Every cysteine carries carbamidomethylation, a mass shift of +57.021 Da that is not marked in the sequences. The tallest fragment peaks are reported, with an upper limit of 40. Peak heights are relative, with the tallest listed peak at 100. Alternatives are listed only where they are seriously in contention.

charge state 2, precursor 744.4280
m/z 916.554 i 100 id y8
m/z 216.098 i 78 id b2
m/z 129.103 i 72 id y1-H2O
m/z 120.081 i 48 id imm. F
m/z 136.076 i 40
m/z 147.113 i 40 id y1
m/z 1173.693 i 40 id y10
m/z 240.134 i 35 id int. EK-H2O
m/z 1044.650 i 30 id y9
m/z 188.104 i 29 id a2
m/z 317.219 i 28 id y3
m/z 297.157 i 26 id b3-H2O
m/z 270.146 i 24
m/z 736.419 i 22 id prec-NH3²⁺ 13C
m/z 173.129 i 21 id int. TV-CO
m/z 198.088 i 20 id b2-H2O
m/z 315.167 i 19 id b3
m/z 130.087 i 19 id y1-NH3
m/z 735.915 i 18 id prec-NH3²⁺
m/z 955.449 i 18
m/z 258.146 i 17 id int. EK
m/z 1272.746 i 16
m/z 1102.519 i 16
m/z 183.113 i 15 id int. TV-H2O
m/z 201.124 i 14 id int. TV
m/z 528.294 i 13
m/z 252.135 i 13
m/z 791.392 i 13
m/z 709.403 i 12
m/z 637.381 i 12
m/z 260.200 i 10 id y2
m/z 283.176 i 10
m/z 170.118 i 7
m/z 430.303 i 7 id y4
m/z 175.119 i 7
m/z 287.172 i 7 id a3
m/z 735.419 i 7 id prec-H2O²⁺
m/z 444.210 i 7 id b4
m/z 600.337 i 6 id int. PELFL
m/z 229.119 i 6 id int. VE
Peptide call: NTVEKPELFLGLK, 0.99
Elemental formula: C69H114N16O20
Theoretical neutral mass: 1486.8395 Da
Mass error: +1.3 ppm
Explained intensity: 79%
Backbone bonds with an ion: 8 of 12
From protein: Zinc finger C3H1 domain-containing protein (ZFC3H1, O60293)
Location: 1075-1087
Organism: Homo sapiens
Measured neutral mass: 1486.841 Da

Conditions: The biological source of the sample is Homo sapiens. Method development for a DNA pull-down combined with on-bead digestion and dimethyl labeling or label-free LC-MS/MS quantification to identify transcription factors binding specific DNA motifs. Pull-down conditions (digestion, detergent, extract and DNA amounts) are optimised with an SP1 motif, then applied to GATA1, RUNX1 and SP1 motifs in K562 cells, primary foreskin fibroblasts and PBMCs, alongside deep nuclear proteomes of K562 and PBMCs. Experimental condition: treatment: SP1 motif DNA; method: label-free; digestion: trypsin and LysC. Cleavage enzyme: trypsin. Dissociation method: HCD.